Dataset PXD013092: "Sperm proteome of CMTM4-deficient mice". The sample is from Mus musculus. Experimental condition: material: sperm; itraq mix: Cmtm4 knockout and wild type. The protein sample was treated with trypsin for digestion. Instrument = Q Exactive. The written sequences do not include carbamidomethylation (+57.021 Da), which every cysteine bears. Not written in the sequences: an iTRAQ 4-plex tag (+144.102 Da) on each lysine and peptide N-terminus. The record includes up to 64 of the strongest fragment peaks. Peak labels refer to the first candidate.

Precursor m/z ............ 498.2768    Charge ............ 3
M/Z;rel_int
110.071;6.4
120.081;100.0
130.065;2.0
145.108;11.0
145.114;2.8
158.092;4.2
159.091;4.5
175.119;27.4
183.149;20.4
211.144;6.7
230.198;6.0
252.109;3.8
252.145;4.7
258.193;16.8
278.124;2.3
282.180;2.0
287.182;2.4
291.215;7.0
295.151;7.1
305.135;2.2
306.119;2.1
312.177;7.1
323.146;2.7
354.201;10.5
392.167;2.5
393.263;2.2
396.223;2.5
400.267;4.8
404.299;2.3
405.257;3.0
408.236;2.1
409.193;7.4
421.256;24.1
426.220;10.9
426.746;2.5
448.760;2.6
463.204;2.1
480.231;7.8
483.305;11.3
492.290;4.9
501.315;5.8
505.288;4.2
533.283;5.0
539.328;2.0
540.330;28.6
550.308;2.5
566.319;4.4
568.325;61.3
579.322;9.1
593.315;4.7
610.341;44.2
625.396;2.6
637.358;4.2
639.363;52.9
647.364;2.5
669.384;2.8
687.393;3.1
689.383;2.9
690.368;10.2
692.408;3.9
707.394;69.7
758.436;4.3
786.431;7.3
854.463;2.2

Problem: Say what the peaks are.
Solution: {"175.119": "y1 +R", "312.177": "y2 +H", "426.220": "y3 +N", "610.341": "y5 +LA", "707.394": "y6 +P", "354.201": "y6 2+", "854.463": "y7 +F", "258.193": "b1 +I", "421.256": "b2 +Y", "568.325": "b3 +F", "639.363": "b4 +A", "786.431": "b5 +F", "158.092": "y1-NH3", "295.151": "y2-NH3", "409.193": "y3-NH3", "480.231": "y4-NH3", "593.315": "y5-NH3", "690.368": "y6-NH3", "230.198": "a1", "393.263": "a2", "540.330": "a3", "758.436": "a5", "183.149": "int PL-CO", "211.144": "int PL", "252.109": "int NH", "282.180": "int PLA", "323.146": "int ANH", "396.223": "int PLAN", "533.283": "int PLANH", "110.071": "imm(H)", "120.081": "imm(F)", "145.108": "cleaved tag"}

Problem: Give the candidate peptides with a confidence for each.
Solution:
#1 IYFAFPLANHR	very strong

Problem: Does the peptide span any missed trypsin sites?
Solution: It has none.